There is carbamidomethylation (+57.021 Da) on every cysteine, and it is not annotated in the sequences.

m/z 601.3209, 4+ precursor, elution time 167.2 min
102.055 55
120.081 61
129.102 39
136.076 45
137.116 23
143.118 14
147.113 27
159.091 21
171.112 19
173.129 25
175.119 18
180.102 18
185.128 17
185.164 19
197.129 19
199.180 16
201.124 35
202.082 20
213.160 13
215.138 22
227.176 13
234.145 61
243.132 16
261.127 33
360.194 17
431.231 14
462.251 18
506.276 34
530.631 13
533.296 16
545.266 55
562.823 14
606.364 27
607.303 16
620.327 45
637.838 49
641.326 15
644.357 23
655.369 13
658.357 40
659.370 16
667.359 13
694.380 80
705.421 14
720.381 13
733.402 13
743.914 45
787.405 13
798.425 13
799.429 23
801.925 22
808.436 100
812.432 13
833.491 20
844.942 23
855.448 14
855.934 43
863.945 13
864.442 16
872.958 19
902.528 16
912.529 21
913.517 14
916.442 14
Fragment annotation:
147.113	y_1 +K
234.145	y_2 +S
462.251	y_4 +LD
533.296	y_5 +A
620.327	y_6 +S
733.402	y_7 +L
637.838	y_12++
694.380	y_13++ +L
743.914	y_14++ +V
808.436	y_15++ +E
872.958	y_16++ +E
261.127	b_2 +IM(ox)
360.194	b_3 +V
431.231	b_4 +A
658.357	b_6 +NI
787.405	b_7 +E
916.442	b_8 +E
129.102	y_1-H2O
799.429	y_15-H2O++
863.945	y_16-H2O++
864.442	y_16-NH3++
197.129	b_2-CH4SO
641.326	b_6-NH3
143.118	internal VA-CO
171.112	internal VA
173.129	internal LS-CO
185.128	internal AL
185.164	internal VL-CO
201.124	internal LS
213.160	internal VL
215.138	internal IE-CO
243.132	internal IE
102.055	immonium E
Sequence: IM(ox)VANIEEVLQRGEALSALDSK (0.99)
PTMs: oxidation on M2
Theoretical neutral mass: 2401.2523 Da
Error: +0.9 ppm
Explained intensity: 58%
Bond coverage: 14 of 21
Protein: Vesicle-trafficking protein SEC22b (SEC22B, O75396)
Residues: 148-169
Protein's organism: Homo sapiens
Residues the ladder does not order: I1-M2, N5-I6, Q11-A15, L19-D20

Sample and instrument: Organism: Homo sapiens. Recorded for this sample: material: prostate tissue, FFPE radical prostatectomy; extract: whole cell protein extract, FASP digest; method: super-SILAC spike-in, SAX fractionation, Q Exactive. Digestion of the proteins employed trypsin. Dissociation method: HCD.